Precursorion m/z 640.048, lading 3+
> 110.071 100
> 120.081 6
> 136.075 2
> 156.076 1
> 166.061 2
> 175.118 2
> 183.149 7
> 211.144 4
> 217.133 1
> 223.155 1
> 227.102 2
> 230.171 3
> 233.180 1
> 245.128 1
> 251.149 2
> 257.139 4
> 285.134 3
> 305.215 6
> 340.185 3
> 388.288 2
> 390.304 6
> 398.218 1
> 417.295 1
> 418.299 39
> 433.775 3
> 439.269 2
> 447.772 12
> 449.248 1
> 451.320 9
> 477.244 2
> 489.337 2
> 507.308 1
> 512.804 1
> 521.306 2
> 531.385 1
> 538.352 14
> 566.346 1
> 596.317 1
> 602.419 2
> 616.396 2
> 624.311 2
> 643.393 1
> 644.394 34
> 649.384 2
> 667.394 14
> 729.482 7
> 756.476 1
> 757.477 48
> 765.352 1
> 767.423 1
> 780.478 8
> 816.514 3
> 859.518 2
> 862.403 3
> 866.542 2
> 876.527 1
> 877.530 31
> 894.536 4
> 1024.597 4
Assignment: [TMTpro]-IPEIHFPLESK[TMTpro], 99%
Modifications: a TMTpro tag on the N-terminus and a TMTpro tag on K11
Chemical formula: C78[13C]14H146N16[15N]4O23
Theoretical neutral mass: 1917.1221 Da
Backbone bonds with an ion: 9 of 10
Source protein: DENN domain-containing protein 3 (DENND3, A2RUS2)
Location: 518-528
Organism: Homo sapiens
Measured neutral mass: 1917.122 Da
Annotated peaks:
110.07 immonium H
120.08 immonium F
183.15 int. PL-CO
211.14 int. PL
217.13 int. FP-CO
223.16 int. IH-CO
227.10 int. PE
245.13 int. FP
251.15 int. IH
257.14 int. HF-CO
285.13 int. HF
305.22 whole tag
340.19 int. PEI
390.30 a1
398.22 int. IHF
418.30 b1
439.27 y5^2
447.77 b5^2
451.32 y1
477.24 int. PEIH
512.80 y6^2
521.31 b6^2
538.35 y2
616.40 a3
624.31 int. PEIHF
644.39 b3
649.38 y3-H2O
667.39 y3
729.48 a4
757.48 b4
780.48 y4
859.52 y5-H2O
866.54 a5
876.53 b5-H2O
877.53 y5
894.54 b5
1024.60 y6
Likely co-fragmented peptide: [TMTpro]-AILVDLEPGTMDSVR (3+, m/z 640.68): y1 175.12, b2 489.34, b3 602.42, y7 765.35, b5 816.51, y8 862.40

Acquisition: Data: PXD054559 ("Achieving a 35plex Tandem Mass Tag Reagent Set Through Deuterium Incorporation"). Sample: Homo sapiens. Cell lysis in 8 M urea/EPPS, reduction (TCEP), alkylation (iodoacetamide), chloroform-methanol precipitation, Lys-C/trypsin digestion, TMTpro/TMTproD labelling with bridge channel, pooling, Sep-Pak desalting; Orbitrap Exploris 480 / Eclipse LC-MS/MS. Recorded for this sample: material: cells. Enzymatic digestion was performed using trypsin. Fragmented using HCD.